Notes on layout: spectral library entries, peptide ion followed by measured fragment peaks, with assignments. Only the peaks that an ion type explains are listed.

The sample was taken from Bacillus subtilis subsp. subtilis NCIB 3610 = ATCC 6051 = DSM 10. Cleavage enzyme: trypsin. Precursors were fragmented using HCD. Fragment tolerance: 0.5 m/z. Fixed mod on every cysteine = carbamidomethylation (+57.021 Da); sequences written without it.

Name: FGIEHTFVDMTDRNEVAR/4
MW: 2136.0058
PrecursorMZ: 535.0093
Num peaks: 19
205.22 9 b2
345.31 7 y3
372.94 27 y6^2+
480.97 20 y8^2+
546.48 66 y9^2+
564.44 33 y14^3+
584.18 4 b5
588.22 6 y5
604.01 65 y10^2+
607.58 15 y15^3+
645.20 16 y16^3+
653.53 45 y11^2+
664.18 100 y17^3+
685.23 7 b6
727.16 56 y12^2+
768.60 11 y13-H2O^2+
777.24 35 y13^2+
846.21 28 y14^2+
910.79 18 y15^2+
Match probability: 99%

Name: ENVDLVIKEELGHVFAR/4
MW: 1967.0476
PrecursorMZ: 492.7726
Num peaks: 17
226.09 21 b2-H2O
228.10 16 y2-H2O
244.17 13 b2
315.21 23 a3 or y5^2+
393.30 31 y3
433.83 35 y11^3+
458.20 22 b4
464.90 25 y8^2+
466.69 32 y12^3+
504.49 58 y13^3+
529.44 32 y9^2+
542.91 100 y14^3+
593.30 50 y10^2+
629.41 15 y5
650.14 61 y11^2+
686.29 20 y6
699.59 24 y12^2+
Match probability: 90%

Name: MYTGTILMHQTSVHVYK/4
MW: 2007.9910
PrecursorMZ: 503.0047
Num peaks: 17
267.18 100 a2
273.69 10 y4^2+
292.19 8 y2-H2O
295.13 15 b2
310.23 35 y2
367.06 10 y9^3+ or y6^2+
409.21 13 y3
425.24 8 a4
486.26 15 y12^3+
525.09 11 b9^2+
546.22 18 y4
547.20 8 y4 M+1
550.23 52 y9^2+
615.30 12 y10^2+
833.35 13 y7
858.43 14 y15^2+
961.46 11 y8
Match probability: 99%

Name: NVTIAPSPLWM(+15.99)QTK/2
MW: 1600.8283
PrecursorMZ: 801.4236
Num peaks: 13
214.14 64 b2
297.20 100 b3-H2O
315.15 30 b3
376.02 12 y3
410.14 42 b4-H2O
428.01 11 b4
460.23 13 y7^2+
499.31 9 b5
523.17 12 y4
709.24 12 y5
919.27 21 y7
1103.42 23 y9
1174.59 12 y10
Match probability: 99%

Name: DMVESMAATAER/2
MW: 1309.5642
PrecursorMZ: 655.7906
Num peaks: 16
219.05 91 a2
229.04 51 b2-H2O
247.04 100 b2
346.13 25 b3
358.11 22 y3-NH3
375.10 18 y3
447.18 23 a4
475.18 35 b4
547.16 36 y5
562.16 19 b5
618.38 63 y6
749.33 33 y7
836.27 61 y8
837.27 16 y8 M+1
965.39 81 y9
966.52 27 y9 M+1
Match probability: 99%